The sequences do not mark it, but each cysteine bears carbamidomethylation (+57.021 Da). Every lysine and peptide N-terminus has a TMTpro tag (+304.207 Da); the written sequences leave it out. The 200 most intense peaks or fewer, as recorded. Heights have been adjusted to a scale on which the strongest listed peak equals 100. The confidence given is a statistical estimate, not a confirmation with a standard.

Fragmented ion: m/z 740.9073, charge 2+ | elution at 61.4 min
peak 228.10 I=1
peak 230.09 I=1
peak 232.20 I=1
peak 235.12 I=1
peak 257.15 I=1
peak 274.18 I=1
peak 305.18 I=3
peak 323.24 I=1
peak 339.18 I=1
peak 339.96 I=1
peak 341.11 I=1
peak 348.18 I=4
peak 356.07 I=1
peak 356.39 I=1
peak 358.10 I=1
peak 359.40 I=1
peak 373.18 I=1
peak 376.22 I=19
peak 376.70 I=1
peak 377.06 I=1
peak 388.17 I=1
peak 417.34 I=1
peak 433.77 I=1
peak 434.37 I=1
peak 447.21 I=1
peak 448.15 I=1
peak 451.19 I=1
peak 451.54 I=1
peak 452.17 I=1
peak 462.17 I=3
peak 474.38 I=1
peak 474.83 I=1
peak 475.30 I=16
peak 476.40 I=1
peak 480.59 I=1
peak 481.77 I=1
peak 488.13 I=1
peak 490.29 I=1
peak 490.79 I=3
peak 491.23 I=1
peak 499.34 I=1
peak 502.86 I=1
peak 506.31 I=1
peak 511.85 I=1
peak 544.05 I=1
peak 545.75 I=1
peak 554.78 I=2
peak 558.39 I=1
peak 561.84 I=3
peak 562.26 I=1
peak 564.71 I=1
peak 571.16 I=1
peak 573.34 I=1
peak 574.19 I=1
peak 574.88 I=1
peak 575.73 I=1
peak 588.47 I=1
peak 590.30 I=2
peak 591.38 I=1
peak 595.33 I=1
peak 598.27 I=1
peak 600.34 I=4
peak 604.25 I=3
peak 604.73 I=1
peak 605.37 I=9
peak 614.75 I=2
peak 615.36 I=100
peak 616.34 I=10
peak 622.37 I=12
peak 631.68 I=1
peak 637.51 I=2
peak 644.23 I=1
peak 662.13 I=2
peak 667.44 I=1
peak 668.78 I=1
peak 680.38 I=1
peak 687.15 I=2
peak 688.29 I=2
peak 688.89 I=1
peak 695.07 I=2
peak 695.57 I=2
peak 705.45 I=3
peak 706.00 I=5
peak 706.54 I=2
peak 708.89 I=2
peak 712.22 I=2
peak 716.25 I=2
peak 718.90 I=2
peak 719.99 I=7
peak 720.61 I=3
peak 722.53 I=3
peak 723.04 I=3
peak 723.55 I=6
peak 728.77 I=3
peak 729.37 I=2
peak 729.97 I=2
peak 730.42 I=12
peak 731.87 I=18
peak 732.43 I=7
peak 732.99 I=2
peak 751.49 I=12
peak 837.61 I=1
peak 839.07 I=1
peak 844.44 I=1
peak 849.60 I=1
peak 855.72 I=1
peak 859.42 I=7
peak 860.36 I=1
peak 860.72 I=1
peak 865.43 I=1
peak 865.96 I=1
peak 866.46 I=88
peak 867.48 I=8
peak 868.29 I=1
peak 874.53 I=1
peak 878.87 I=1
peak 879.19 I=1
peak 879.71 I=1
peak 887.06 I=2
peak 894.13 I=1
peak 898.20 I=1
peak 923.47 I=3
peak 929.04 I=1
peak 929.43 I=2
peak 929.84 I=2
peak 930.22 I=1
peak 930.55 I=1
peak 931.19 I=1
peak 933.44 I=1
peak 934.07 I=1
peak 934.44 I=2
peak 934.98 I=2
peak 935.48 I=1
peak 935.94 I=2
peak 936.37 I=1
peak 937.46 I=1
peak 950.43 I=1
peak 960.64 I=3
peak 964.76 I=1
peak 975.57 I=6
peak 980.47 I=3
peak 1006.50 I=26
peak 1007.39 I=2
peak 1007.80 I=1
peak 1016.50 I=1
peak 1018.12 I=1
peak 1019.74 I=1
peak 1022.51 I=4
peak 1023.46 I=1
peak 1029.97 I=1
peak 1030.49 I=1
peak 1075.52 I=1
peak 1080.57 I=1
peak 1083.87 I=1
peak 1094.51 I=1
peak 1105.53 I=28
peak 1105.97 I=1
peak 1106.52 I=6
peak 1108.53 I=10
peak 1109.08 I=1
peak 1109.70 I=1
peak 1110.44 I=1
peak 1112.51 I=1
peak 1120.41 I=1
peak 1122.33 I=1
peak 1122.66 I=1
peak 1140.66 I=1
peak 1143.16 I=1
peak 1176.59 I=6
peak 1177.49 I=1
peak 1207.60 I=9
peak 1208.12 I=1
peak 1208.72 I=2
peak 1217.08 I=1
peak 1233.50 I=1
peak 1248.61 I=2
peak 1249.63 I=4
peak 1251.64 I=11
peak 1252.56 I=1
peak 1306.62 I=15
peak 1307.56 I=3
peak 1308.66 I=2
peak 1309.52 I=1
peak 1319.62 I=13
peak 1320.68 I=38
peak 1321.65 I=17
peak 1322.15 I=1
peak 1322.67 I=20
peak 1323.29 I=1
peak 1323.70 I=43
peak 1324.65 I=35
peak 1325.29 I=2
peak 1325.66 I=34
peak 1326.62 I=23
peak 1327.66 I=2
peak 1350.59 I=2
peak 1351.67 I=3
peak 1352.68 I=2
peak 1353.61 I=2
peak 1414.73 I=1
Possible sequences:
  AVFEDGGQVVR [99%]
Chemical formula: C59[13C]7H106N16[15N]2O20 | Mass error: -0.4 ppm | Explained intensity: 47% | Backbone bonds with an ion: 10 of 10 | Measured neutral mass: 1479.800 Da
Fragment annotation:
348.18  a1
376.22  b1
475.30  b2
476.40  b2 iso1
605.37  b3-17
615.36  y6
616.34  y6 iso1
622.37  b3
723.55  a4
730.42  y7
731.87  parent-18^2
751.49  b4
859.42  y8
860.36  y8 iso1
866.46  b5
867.48  b5 iso1
923.47  b6
980.47  b7
1006.50  y9
1007.39  y9 iso1
1105.53  y10
1108.53  b8
1207.60  b9
1306.62  b10
1307.56  b10 iso1

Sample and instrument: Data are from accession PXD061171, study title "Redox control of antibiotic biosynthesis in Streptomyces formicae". Organism(s): Streptomyces formicae. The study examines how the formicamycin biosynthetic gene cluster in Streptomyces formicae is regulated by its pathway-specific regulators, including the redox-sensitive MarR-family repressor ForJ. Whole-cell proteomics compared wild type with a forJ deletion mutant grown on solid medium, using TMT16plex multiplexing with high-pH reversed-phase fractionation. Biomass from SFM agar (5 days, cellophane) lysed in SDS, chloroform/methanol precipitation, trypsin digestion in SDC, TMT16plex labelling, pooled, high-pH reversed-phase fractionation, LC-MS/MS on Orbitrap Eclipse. Enzyme: trypsin. Setup: Orbitrap Eclipse, CID. Fragment m/z values are accurate only to about 0.5.